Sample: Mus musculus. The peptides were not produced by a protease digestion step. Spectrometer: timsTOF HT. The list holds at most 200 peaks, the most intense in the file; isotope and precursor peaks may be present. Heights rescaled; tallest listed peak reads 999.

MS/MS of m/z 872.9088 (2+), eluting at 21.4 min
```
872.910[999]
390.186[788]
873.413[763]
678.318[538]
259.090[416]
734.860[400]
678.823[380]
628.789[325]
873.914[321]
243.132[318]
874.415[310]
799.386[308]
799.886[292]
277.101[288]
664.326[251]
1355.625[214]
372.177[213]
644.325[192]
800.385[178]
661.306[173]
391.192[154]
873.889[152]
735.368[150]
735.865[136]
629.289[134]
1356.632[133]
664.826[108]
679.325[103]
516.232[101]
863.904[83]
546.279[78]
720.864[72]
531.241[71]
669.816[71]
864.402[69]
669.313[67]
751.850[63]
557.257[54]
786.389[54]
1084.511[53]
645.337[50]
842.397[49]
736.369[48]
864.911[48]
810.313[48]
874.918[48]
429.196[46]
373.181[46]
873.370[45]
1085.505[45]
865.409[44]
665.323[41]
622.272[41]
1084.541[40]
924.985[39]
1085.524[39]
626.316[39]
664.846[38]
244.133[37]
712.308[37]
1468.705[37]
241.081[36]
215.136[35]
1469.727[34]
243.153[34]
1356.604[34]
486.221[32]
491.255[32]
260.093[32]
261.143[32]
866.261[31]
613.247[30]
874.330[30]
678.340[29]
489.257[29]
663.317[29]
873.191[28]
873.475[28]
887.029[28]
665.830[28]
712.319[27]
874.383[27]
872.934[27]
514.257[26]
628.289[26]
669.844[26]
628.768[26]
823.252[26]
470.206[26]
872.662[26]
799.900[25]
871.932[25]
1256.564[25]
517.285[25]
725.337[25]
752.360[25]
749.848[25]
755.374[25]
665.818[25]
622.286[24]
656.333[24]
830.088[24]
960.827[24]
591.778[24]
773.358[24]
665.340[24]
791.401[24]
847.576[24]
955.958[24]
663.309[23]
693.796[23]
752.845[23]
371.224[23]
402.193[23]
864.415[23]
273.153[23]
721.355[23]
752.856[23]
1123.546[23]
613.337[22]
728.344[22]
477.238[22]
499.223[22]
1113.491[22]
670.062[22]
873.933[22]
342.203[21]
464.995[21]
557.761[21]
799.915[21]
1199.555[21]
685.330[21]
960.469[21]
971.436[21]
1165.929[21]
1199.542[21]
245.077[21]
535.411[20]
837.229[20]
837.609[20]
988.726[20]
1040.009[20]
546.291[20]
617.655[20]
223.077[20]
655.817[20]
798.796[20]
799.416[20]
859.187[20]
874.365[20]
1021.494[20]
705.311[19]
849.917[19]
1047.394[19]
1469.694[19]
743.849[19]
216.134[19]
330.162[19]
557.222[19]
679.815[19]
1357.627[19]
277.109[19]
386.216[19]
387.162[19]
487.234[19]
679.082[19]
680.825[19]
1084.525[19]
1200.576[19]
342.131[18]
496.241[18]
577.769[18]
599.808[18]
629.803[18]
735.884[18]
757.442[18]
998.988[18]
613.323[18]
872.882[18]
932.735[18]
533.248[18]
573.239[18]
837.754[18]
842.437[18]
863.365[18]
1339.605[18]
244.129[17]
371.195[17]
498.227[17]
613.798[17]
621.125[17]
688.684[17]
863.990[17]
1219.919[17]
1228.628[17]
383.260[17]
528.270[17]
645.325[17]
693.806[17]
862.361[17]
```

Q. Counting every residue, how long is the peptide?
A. Length: 16 residues.

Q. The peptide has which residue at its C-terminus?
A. Glutamate, i.e. E.

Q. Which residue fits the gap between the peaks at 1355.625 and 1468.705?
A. The gap is 113.080, which matches leucine or isoleucine (L/I), residue mass 113.084.

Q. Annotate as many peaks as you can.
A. 277.101 y2; 390.186 y3; 489.257 y4; 546.279 y5; 661.306 y6; 751.850 y14^2+; 243.132 b2; 372.177 b3; 429.196 b4; 516.232 b5; 644.325 b6; 1084.511 b10; 1199.542 b11; 1256.564 b12; 628.789 b12^2+; 1355.625 b13; 678.318 b13^2+; 1468.705 b14; 734.860 b14^2+; 799.386 b15^2+; 259.090 y2-18; 528.270 y5-18; 1356.604 y13-17; 498.227 b5-18; 626.316 b6-18; 669.313 b13-18^2+; 669.816 b13-17^2+; 215.136 a2; 863.904 p-18^2+; 872.910 p^2+; 216.134 int SK; 245.077 int ED; 342.131 int PED; 342.203 int VLE; 371.195 int VDGV; 613.247 int PEDVDG; 244.133 b2 iso1; 260.093 y2-18 iso1; 373.181 b3 iso1; 391.192 y3 iso1; 629.289 b12^2+ iso1; 645.325 b6 iso1; 678.823 b13^2+ iso1; 679.325 b13^2+ iso2; 735.368 b14^2+ iso1; 735.865 b14^2+ iso2; 736.369 b14^2+ iso3; 799.886 b15^2+ iso1; 800.385 b15^2+ iso2; 864.402 p-18^2+ iso1; 864.911 p-18^2+ iso2; 865.409 p-18^2+ iso3; 1085.505 b10 iso1; 1356.632 b13 iso1; 1357.627 b13 iso2

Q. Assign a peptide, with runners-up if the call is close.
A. IEEGSKPEDVDGVLEE [near certain, 99%]

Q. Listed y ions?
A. y2, y3, y4, y5, y6 and y14.